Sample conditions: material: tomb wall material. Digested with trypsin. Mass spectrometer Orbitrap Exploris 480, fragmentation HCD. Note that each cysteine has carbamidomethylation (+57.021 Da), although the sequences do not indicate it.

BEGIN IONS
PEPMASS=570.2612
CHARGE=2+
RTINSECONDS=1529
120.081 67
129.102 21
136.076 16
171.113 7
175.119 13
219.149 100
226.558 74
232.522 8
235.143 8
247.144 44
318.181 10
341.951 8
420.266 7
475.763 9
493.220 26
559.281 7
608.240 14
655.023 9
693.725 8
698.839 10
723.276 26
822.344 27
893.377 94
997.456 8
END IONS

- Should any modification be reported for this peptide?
  No, none.

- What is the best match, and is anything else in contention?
  * FVAVDDCGTR	99%

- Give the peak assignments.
  175.119: y1
493.220: y4
608.240: y5
723.276: y6
822.344: y7
893.377: y8
247.144: b2
318.181: b3
219.149: a2
171.113: int VA
120.081: imm. F